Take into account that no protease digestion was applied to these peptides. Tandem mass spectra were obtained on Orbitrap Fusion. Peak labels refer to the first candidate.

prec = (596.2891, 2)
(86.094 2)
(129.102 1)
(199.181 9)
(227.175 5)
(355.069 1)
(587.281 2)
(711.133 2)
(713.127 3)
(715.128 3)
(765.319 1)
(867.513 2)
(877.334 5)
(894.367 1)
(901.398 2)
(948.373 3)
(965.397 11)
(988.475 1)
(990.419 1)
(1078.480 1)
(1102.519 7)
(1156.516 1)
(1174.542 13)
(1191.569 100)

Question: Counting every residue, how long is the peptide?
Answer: It contains 11 residues.

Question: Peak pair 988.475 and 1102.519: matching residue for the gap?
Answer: That is a gap of 114.044, so it matches asparagine (N) (residue mass 114.043).

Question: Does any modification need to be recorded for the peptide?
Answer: Yes, the peptide carries oxidation on M8.

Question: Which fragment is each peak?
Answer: 765.319 y7, 894.367 y8 +E, 965.397 y9 +A, 1078.480 y10 +L, 227.175 b2 +LL, 988.475 b9, 1102.519 b10 +N, 877.334 y8-NH3, 901.398 y9-CH4SO, 948.373 y9-NH3, 199.181 a2, 587.281 precursor-H2O++, 1191.569 precursor

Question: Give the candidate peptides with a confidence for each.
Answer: LLAEKGDM[Oxidation]NNA 99%

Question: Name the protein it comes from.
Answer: Cleavage stimulation factor subunit 3 (CSTF3, Q12996), residues 307 to 317.

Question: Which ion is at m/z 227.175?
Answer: For m/z 227.175, the assignment is b2: the first 2 residues (LL), charge 1+.